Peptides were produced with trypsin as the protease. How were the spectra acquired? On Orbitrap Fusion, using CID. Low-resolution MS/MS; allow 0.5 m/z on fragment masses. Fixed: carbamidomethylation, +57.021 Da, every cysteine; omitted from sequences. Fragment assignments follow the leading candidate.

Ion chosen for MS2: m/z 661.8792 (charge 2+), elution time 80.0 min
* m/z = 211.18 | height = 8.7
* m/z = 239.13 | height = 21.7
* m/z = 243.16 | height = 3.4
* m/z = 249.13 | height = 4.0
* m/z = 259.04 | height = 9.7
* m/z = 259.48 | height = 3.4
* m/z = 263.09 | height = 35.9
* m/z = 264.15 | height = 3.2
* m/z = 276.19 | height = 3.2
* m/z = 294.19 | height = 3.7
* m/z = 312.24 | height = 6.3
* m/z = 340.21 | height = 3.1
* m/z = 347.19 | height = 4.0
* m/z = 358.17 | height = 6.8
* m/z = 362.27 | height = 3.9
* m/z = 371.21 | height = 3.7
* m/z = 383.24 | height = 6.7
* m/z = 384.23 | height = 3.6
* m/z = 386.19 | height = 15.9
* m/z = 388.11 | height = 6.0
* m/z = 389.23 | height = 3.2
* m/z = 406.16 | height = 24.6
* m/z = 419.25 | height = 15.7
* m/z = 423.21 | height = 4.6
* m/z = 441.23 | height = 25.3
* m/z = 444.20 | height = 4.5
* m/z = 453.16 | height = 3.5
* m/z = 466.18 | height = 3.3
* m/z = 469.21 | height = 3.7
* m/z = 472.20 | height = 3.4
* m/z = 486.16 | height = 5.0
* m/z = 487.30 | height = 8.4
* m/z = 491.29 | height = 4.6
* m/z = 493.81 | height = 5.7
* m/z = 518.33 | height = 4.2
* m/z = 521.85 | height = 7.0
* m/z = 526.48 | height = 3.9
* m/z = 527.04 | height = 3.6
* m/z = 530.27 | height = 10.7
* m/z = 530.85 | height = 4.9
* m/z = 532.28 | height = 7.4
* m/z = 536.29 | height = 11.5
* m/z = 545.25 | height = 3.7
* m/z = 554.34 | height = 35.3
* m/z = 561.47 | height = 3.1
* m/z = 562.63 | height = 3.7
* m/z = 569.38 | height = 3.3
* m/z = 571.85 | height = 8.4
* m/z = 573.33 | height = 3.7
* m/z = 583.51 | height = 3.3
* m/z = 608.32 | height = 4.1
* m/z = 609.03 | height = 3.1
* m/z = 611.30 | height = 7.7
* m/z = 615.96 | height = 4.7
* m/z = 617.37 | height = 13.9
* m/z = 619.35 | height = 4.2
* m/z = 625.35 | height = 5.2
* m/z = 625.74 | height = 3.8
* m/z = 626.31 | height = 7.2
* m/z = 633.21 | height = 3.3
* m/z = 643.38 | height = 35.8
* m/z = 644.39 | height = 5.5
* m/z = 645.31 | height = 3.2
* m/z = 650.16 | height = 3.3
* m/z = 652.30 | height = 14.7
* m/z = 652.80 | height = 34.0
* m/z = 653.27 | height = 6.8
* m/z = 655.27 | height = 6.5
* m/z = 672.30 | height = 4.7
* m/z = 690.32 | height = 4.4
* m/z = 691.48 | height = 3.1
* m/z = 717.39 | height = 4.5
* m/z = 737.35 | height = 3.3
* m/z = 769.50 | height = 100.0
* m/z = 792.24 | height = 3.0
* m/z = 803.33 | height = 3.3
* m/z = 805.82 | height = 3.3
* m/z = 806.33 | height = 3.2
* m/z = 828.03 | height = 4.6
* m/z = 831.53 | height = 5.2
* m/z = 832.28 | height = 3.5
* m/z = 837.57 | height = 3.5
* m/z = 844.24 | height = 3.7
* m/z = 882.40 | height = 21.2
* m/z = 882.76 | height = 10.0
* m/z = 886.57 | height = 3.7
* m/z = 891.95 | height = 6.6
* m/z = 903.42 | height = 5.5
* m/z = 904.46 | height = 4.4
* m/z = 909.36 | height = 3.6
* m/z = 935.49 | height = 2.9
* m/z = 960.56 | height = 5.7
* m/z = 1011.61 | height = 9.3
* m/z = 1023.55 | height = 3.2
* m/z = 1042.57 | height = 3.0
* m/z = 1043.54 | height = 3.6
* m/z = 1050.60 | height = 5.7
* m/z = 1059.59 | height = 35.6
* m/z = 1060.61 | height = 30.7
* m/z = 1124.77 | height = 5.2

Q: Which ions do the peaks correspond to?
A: 347.19 is y3 +VTK | 769.50 is y7 | 882.40 is y8 +L | 1011.61 is y9 +E | 1124.77 is y10 +L | 312.24 is b3 +TPL | 441.23 is b4 +E | 554.34 is b5 +L | 294.19 is b3-H2O | 423.21 is b4-H2O | 536.29 is b5-H2O | 652.80 is parent-H2O++

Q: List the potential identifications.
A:
1. TPLELPPEVVTK: 99%

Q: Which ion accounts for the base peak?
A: It is y7 at m/z 769.50: the last 7 residues (PPEVVTK), charge 1+.

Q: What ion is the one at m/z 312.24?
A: The ion observed at m/z 312.24 is b3. It represents the first 3 residues (TPL), charge 1+.

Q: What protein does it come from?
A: phosphoribosylaminoimidazolesuccinocarboxamide synthase (AB1Y20_008033, A0AB34ITM0), residues 278 to 289.